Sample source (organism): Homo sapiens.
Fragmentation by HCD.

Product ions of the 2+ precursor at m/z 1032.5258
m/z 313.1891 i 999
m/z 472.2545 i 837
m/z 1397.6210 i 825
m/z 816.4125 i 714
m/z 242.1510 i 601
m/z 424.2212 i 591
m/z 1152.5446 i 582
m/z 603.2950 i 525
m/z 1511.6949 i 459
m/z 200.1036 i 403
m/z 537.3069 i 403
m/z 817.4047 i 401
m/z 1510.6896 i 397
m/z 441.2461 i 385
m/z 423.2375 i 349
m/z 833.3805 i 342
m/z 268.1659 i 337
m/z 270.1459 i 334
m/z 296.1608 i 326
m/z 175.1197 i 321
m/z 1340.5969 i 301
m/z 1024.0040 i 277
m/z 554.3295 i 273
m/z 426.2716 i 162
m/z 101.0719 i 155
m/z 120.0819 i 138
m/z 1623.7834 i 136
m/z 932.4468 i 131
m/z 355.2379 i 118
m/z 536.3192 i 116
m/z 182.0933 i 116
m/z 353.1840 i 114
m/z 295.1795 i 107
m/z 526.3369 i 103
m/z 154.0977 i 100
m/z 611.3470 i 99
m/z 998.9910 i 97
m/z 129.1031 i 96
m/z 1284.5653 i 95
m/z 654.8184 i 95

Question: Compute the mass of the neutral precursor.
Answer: It comes to 2063.037 Da, via (m/z − 1.00728) × 2.

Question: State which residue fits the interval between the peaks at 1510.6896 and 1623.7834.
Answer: The interval measures 113.0938 and matches leucine or isoleucine (L/I), residue mass 113.0841.

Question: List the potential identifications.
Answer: QAIQILGGMGYVTEMPAER
Est. probability: 99%

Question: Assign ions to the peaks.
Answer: b3 (313.19); y4 (472.25); y13 (1397.62); IQ internal (242.15); b4-NH3 (424.22); y10 (1152.54); y5 (603.30); y14 M+1 (1511.69); b2 (200.10); b5-NH3 (537.31); y14 (1510.69); b4 (441.25); b4-H2O (423.24); y7 (833.38); b3-NH3 (296.16); y1 (175.12); y12 (1340.60); precursor-NH3^2+ (1024.00); b5 (554.33); AIQI internal (426.27); a1 (101.07); y15 (1623.78); y8 (932.45); b5-H2O (536.32); b2-H2O (182.09); b3-H2O (295.18); a5 (526.34)

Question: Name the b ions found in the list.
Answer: b2, b3, b4 and b5.

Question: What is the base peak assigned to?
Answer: Peak m/z 313.1891 -> b3: the first 3 residues (QAI), charge 1+.

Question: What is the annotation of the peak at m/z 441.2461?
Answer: m/z 441.2461 = b4; the first 4 residues (QAIQ), charge 1+.

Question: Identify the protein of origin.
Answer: Short-chain specific acyl-CoA dehydrogenase, mitochondrial (ACADS, P16219), residues 362 to 380.